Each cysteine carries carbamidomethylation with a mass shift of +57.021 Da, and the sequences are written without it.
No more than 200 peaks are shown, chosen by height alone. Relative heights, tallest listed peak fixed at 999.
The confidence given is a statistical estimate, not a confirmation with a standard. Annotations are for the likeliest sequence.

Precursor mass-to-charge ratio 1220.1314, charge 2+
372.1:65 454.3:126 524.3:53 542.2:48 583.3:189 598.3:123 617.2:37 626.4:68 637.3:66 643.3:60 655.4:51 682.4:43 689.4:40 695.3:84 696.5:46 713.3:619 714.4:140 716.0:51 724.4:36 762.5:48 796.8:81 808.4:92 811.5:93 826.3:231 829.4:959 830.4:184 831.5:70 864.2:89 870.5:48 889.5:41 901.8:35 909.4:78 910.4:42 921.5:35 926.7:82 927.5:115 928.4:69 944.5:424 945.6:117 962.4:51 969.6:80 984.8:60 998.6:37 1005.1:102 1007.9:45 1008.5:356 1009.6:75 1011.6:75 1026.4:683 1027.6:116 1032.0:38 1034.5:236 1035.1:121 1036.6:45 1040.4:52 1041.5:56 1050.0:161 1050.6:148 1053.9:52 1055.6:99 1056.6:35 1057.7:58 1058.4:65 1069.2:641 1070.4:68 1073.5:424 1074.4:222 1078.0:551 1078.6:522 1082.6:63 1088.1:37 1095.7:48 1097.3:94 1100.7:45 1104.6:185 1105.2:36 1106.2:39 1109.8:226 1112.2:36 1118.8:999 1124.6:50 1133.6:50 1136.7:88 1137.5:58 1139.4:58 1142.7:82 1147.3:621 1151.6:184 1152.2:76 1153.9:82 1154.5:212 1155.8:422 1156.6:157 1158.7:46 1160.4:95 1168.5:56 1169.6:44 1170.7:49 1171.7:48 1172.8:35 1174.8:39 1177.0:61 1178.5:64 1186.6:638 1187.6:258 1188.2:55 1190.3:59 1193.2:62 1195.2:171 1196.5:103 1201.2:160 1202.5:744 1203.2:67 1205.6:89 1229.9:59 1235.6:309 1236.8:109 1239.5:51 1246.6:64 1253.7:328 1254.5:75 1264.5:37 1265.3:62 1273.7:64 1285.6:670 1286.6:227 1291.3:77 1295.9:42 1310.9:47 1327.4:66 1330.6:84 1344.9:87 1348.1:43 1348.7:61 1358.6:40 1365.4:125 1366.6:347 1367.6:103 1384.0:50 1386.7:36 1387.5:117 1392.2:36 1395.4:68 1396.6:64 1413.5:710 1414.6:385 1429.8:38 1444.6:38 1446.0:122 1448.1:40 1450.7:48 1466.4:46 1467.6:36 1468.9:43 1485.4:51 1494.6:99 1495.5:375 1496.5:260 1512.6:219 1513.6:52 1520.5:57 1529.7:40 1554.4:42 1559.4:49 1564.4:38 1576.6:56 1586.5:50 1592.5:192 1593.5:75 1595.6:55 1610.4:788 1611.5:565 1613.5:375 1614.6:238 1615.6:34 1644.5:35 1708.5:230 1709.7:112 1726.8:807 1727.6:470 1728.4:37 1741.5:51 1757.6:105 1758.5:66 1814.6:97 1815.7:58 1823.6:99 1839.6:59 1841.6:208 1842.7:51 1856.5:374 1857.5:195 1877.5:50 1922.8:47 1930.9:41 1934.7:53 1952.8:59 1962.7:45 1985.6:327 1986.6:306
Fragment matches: 454.3 y4, 583.3 y5 +E, 682.4 y6 +V, 829.4 y7 +F, 944.5 y8 +D, 1073.5 y9 +E, 1186.6 y10 +L, 1285.6 y11 +V, 1413.5 y12 +K, 1512.6 y13 +V, 1613.5 y14 +T, 1726.8 y15 +L, 864.2 y15(2+), 1841.6 y16 +D, 1034.5 y18(2+) +PE, 1078.0 y19(2+) +S, 1151.6 y20(2+) +F, 372.1 b3 +HFS, 598.3 b5 +PE, 713.3 b6 +D, 826.3 b7 +L, 927.5 b8 +T, 1026.4 b9 +V, 1154.5 b10 +K, 1253.7 b11 +V, 1366.6 b12 +L, 1495.5 b13 +E, 1757.6 b15 +DF, 1050.0 b18(2+) +VEI, 1118.8 b19(2+) +H, 1147.3 b20(2+) +G, 1168.5 y10-H2O, 695.3 b6-H2O, 808.4 b7-H2O, 909.4 b8-H2O, 1008.5 b9-H2O, 696.5 b6-H2O 13C, 714.4 b6 13C, 830.4 y7 13C, 910.4 b8-H2O 13C, 928.4 b8 13C, 945.6 y8 13C, 1009.6 b9-H2O 13C, 1027.6 b9 13C, 1074.4 y9 13C, 1187.6 y10 13C, 1254.5 b11 13C, 1286.6 y11 13C, 1367.6 b12 13C, 1414.6 y12 13C, 1496.5 b13 13C, 1513.6 y13 13C, 1614.6 y14 13C, 1758.5 b15 13C, 1842.7 y16 13C
Candidate peptides:
1. HFSPEDLTVKVLEDFVEIHGK (0.99)
Modifications: none
Chemical formula: C112H171N27O34
Precursor error: +0.0 ppm
Explained intensity: 51%
Bonds covered: 19 of 20
Organism: Rattus norvegicus

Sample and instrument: Organism(s): Rattus norvegicus. Experimental condition: strain: Brown Norway; material: retina. Proteins were subjected to digestion with trypsin. The instrument in this experiment was LTQ Orbitrap Velos. Fragment masses are of low resolution, good to about 0.5 m/z.